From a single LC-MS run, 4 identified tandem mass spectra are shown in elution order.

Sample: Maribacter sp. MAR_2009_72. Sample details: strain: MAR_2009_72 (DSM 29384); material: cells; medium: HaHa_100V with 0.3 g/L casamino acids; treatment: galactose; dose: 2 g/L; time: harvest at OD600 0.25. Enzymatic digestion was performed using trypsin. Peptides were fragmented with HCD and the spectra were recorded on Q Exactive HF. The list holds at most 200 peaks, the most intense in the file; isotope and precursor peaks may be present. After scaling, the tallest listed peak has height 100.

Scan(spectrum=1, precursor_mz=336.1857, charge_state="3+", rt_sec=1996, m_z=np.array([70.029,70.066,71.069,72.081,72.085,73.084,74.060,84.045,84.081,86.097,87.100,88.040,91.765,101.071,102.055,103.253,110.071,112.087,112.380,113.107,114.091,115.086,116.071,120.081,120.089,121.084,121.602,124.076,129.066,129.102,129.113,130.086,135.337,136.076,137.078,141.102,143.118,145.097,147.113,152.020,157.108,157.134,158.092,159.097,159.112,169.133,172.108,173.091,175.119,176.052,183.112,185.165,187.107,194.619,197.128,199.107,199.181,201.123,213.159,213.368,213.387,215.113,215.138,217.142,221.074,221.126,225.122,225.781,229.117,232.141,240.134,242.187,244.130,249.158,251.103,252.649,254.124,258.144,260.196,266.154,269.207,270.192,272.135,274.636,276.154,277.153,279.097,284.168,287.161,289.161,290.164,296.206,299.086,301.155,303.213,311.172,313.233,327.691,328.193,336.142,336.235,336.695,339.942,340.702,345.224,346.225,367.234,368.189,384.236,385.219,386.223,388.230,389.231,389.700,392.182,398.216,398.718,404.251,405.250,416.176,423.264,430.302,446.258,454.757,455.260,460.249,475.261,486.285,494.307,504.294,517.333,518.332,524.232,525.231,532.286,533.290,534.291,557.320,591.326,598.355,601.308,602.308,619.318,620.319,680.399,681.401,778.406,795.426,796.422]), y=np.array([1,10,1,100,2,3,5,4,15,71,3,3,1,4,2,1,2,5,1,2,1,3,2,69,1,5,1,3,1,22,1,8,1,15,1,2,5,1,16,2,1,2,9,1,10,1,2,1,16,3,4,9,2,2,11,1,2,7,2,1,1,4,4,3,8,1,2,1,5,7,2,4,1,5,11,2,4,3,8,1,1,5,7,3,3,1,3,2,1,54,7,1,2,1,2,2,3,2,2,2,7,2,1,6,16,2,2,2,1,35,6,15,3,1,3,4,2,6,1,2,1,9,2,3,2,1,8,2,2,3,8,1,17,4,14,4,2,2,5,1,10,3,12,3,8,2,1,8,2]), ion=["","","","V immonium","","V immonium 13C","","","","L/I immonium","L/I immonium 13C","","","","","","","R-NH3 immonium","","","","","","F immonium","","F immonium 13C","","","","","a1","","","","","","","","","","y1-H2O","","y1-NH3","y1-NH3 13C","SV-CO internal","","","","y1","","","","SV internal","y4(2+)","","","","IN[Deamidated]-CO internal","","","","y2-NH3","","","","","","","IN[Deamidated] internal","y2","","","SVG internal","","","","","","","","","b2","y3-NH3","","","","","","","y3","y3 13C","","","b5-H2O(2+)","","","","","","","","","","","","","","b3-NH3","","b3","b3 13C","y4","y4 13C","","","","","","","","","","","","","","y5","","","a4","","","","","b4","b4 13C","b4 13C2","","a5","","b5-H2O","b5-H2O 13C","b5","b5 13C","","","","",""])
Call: RIN[Deamidated]FSVGGR
Assignment confidence: firm, 99%

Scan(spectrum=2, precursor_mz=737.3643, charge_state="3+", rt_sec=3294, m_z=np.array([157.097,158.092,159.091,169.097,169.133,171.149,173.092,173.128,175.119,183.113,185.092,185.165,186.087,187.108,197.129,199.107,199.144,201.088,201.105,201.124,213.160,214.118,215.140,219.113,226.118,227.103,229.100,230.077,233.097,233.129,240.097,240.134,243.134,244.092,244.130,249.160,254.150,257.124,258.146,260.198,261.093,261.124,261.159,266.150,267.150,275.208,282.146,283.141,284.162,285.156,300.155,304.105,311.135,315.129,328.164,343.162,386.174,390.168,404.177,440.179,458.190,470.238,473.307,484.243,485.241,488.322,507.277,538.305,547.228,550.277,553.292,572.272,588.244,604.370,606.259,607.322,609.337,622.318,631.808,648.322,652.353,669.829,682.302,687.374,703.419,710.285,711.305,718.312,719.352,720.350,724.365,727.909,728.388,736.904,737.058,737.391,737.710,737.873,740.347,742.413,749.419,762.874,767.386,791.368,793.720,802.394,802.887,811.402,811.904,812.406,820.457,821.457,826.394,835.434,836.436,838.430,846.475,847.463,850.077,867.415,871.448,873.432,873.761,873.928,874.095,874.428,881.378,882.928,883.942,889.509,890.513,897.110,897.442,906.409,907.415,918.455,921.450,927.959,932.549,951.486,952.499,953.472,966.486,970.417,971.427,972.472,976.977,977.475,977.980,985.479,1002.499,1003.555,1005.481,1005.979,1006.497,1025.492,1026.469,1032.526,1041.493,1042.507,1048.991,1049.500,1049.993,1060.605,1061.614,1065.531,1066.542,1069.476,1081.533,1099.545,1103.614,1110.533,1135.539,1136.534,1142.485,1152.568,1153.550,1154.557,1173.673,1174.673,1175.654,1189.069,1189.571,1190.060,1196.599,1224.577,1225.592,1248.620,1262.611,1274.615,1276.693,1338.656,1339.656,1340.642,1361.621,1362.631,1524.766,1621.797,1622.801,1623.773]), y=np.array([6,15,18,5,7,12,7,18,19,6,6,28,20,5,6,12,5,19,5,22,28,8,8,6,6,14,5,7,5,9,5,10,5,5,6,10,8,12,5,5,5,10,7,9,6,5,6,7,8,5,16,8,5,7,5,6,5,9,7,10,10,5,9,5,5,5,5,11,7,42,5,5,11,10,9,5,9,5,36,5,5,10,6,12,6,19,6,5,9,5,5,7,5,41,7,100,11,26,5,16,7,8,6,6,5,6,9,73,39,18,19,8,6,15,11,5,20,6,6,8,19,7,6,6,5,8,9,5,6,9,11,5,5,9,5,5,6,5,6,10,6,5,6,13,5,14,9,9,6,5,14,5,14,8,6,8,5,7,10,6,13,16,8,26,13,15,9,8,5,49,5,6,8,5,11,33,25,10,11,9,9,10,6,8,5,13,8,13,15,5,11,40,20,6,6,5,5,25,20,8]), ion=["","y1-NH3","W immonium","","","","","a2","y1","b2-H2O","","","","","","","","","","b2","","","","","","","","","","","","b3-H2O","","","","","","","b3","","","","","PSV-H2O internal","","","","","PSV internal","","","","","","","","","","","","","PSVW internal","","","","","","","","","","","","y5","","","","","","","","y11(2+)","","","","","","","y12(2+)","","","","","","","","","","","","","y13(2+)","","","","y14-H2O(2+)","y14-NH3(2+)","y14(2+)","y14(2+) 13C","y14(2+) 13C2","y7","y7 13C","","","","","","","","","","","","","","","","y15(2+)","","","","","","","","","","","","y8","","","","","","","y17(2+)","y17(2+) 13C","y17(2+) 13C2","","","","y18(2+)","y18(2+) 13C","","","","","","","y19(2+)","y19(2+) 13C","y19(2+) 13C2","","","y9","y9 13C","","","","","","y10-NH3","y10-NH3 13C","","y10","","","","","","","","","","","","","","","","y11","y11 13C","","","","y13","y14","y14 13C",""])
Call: ISGSTE[Methyl]PSVWSNMSESLTKR
Assignment confidence: good, 85%
Next best: anything else (speculative, 15%)

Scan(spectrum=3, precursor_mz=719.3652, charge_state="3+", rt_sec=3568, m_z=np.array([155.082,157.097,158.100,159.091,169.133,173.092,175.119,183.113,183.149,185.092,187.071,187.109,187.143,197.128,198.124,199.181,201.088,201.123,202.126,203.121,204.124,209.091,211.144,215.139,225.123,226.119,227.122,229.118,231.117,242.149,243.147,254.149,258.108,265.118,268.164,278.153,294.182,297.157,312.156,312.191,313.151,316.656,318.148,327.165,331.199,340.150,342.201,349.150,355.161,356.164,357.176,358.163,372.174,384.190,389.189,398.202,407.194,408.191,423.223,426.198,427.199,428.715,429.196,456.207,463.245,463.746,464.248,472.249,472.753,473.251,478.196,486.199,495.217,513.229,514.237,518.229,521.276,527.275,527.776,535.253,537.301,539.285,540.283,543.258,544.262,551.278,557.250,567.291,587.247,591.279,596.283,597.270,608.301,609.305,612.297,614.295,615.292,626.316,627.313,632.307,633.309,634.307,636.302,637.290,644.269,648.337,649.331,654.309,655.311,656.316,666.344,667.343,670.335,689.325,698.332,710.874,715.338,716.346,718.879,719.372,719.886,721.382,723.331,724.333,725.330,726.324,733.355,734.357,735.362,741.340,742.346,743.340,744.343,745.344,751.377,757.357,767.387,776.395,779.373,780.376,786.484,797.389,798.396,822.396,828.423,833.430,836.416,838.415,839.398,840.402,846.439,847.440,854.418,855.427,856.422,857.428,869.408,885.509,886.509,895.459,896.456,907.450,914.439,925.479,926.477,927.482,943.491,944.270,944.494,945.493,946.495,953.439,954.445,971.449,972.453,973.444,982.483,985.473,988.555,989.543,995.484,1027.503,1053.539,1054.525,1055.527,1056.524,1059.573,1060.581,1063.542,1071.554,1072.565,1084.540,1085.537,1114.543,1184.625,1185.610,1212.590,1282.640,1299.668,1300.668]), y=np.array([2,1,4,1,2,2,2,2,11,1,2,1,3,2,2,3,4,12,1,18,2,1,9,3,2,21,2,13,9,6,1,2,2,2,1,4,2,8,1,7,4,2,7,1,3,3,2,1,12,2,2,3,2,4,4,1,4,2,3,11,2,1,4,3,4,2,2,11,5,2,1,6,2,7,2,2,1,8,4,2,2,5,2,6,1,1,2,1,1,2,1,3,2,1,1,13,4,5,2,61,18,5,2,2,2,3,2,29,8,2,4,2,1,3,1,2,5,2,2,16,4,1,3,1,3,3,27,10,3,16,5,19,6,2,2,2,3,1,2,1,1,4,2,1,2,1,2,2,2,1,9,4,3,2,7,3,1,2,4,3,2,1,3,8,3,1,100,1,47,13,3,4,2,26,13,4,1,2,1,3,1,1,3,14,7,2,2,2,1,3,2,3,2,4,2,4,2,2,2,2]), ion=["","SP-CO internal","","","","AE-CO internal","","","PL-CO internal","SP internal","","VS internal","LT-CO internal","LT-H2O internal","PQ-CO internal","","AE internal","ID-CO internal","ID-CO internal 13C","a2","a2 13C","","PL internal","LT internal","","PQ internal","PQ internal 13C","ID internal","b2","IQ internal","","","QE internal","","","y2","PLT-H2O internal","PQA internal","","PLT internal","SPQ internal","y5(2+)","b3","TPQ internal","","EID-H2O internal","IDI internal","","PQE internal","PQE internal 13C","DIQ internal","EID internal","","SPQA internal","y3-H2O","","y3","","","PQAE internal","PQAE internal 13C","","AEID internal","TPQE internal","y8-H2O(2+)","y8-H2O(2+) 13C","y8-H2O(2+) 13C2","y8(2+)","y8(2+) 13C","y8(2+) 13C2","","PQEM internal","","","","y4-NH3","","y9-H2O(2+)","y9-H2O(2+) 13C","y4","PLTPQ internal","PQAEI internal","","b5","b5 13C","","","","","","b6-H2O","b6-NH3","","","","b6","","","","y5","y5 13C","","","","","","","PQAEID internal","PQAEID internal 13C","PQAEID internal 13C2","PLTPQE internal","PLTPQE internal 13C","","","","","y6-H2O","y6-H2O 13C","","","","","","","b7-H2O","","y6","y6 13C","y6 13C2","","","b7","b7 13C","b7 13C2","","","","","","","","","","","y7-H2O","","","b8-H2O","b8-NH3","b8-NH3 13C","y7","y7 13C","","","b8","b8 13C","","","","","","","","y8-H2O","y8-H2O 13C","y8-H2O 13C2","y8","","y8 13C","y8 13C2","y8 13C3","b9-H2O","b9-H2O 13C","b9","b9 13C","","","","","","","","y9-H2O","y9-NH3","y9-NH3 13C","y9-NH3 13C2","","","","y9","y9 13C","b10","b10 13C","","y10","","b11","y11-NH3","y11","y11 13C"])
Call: MVSPQAEIDIQPLTPQEMK with an M+1 precursor
Assignment confidence: firm, 99%

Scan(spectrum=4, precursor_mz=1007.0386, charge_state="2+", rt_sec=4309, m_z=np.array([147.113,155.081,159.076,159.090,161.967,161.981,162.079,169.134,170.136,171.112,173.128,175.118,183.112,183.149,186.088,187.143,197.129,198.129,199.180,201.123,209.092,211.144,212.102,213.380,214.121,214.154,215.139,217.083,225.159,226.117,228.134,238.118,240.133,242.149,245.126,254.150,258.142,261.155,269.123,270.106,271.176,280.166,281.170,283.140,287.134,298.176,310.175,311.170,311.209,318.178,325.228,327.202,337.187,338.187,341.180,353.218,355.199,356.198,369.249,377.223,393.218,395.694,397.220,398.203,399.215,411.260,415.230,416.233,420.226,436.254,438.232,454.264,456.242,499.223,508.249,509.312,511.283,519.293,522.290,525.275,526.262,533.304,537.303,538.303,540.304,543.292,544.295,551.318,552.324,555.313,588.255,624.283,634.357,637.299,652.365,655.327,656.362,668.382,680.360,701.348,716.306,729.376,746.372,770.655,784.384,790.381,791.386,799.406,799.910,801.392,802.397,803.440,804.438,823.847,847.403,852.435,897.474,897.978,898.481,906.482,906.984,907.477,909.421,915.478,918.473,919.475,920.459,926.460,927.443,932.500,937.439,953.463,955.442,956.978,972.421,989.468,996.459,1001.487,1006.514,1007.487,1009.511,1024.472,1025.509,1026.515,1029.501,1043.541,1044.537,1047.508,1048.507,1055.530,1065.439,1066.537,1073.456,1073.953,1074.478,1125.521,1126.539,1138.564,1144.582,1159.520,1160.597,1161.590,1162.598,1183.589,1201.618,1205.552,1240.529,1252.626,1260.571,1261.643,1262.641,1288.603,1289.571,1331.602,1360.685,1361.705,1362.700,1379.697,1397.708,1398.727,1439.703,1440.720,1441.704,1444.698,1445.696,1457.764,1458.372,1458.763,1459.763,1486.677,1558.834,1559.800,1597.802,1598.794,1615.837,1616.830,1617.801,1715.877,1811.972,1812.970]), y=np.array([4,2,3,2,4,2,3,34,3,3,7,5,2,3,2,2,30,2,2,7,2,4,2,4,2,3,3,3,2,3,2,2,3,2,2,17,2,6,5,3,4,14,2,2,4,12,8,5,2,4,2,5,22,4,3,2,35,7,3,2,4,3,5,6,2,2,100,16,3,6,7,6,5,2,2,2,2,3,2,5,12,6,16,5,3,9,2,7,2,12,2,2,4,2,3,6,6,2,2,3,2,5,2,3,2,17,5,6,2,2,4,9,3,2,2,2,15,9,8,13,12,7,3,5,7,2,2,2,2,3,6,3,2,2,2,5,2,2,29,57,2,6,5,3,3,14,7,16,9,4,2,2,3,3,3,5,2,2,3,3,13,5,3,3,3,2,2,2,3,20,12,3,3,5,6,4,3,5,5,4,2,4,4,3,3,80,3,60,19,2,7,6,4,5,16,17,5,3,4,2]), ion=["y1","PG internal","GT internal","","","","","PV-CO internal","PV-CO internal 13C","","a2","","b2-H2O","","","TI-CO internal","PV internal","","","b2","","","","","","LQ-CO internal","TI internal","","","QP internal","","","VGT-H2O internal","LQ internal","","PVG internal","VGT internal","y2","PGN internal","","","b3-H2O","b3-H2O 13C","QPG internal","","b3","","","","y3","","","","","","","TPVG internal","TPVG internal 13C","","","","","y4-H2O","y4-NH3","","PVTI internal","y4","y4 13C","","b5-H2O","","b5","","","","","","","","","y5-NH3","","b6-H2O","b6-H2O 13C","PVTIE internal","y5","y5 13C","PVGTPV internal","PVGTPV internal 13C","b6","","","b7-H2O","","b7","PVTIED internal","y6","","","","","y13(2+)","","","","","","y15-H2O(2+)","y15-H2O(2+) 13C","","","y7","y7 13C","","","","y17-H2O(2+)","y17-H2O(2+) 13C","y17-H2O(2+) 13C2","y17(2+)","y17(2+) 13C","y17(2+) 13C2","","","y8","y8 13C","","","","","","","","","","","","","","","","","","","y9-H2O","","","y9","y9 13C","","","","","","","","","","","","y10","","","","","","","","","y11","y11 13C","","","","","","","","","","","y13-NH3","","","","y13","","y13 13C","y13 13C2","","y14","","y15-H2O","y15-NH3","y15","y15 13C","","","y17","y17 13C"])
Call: VTPVGTPVTIEDFLQPGNK with an M+1 precursor
Assignment confidence: firm, 99%